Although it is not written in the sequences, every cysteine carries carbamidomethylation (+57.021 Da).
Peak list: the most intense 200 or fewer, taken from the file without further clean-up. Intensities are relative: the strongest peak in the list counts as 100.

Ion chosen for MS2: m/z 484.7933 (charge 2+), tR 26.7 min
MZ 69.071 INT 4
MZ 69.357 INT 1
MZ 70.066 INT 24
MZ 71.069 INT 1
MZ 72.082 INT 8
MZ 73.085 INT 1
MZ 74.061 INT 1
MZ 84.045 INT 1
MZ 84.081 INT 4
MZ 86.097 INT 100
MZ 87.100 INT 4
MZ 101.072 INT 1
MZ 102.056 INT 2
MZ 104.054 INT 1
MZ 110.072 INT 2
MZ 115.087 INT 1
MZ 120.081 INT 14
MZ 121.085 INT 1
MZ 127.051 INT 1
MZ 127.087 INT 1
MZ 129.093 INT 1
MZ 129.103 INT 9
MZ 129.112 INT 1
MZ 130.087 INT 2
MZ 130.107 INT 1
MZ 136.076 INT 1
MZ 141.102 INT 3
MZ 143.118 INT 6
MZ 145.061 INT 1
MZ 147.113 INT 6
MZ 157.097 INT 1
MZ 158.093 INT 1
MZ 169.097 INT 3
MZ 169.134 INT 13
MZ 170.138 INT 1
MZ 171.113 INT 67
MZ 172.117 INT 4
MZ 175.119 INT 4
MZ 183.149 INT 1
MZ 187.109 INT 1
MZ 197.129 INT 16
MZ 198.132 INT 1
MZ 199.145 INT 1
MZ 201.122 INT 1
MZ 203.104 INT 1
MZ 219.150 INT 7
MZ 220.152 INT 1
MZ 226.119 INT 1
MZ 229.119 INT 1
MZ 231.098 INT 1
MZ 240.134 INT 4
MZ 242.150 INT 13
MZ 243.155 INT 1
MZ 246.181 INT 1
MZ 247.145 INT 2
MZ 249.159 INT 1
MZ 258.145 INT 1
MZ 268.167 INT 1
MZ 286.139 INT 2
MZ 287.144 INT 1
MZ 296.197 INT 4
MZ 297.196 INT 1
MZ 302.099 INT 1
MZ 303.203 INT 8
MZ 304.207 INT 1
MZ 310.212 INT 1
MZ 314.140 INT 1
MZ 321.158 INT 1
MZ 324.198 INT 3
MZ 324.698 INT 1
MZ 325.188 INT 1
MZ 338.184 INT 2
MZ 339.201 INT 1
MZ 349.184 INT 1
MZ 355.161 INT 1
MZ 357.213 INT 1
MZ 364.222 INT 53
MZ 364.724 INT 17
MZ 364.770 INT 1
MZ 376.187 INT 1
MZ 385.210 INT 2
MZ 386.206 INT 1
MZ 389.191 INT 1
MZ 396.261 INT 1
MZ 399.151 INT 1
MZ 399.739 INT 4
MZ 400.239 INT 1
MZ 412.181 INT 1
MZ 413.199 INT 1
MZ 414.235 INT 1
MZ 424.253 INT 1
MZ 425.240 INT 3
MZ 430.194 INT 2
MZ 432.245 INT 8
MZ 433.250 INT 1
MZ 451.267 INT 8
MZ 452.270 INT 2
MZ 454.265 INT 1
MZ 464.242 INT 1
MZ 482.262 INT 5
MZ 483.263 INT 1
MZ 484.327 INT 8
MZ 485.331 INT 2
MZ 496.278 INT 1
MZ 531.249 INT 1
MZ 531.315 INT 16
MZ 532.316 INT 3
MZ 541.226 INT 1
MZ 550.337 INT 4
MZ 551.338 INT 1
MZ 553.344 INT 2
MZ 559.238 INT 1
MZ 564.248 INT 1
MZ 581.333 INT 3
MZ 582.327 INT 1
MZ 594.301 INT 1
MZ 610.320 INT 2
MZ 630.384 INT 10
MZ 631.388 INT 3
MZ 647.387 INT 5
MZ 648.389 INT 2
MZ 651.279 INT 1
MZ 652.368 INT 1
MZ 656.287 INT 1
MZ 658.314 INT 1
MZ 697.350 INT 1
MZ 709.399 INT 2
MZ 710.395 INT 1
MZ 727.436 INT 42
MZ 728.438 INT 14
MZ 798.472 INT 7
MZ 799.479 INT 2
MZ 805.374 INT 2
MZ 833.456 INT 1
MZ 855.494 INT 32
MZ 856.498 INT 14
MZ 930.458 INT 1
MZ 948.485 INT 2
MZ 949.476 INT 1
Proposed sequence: IGAPVVEGVK 99%
Modified residues: none
Formula: C44H77N11O13
Error: +1.9 ppm
Bond coverage: 9 of 9
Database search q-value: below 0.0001
Protein match: Large ribosomal subunit protein bL21 (rplU, Q7MYX4)
Order not shown by the fragments: none
Peaks accounted for: 70.066 imm. P, 71.069 imm. P M+1, 72.082 imm. V, 73.085 imm. V M+1, 84.045 imm. E-18, 84.081 imm. K-17, 86.097 imm. L/I, 87.100 imm. L/I M+1, 102.056 imm. E, 129.103 y1-18, 130.087 y1-17, 130.107 y1-18 M+1, 141.102 int AP-28, 143.118 a2, 147.113 y1, 157.097 int GV, 169.097 int AP, 169.134 int PV-28, 170.138 int PV-28 M+1, 171.113 b2, 172.117 b2 M+1, 197.129 int PV, 198.132 int PV M+1, 199.145 int VV, 201.122 int VE-28, 226.119 int GAP, 229.119 int VE, 242.150 b3, 243.155 b3 M+1, 246.181 y2, 268.167 int APV, 286.139 int VEG, 287.144 int VEG M+1, 296.197 int PVV, 297.196 int PVV M+1, 303.203 y3, 304.207 y3 M+1, 325.188 int GAPV, 339.201 b4, 364.222 y7^2, 364.724 y7^2 M+1, 385.210 int VVEG, 399.739 y8^2, 400.239 y8^2 M+1, 414.235 y4-18, 425.240 int PVVE, 432.245 y4, 433.250 y4 M+1, 482.262 int PVVEG, 483.263 int PVVEG M+1, 531.315 y5, 532.316 y5 M+1, 581.333 int PVVEGV, 582.327 int PVVEGV M+1, 630.384 y6, 631.388 y6 M+1, 727.436 y7, 728.438 y7 M+1, 798.472 y8, 799.479 y8 M+1, 855.494 y9, 856.498 y9 M+1

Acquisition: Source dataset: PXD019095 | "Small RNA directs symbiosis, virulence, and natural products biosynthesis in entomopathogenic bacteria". The sample material stems from Photorhabdus laumondii. Peptides were produced with trypsin as the protease. Spectra were acquired on Q Exactive.